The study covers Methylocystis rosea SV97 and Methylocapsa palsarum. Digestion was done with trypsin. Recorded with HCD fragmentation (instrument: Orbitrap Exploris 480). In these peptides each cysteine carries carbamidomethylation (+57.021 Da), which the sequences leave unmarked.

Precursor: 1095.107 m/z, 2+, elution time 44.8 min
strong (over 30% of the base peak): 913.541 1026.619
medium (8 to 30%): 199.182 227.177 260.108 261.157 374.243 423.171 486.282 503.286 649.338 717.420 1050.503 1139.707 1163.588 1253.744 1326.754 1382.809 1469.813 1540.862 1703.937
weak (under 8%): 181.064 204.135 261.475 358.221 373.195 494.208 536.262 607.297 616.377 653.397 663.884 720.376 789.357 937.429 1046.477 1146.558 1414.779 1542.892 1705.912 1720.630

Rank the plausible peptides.
LIMQYASENIIPVTLELGGK (confidence 99%)

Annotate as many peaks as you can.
{"y2": 204.135, "y3": 261.157, "y4": 374.243, "y5": 503.286, "y6": 616.377, "y7": 717.420, "y9": 913.541, "y10": 1026.619, "y11": 1139.707, "y12": 1253.744, "y13": 1382.809, "y14": 1469.813, "y15": 1540.862, "y16": 1703.937, "b2": 227.177, "b3": 358.221, "b4": 486.282, "b5": 649.338, "b6": 720.376, "b9": 1050.503, "b10": 1163.588, "b10-17": 1146.558, "a2": 199.182, "int(MQ)": 260.108, "int(IMQ)": 373.195, "int(MQY)": 423.171, "int(MQYA)": 494.208}

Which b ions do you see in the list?
b2, b3, b4, b5, b6, b9 and b10.

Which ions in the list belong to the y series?
y2, y3, y4, y5, y6, y7, y9, y10, y11, y12, y13, y14, y15 and y16.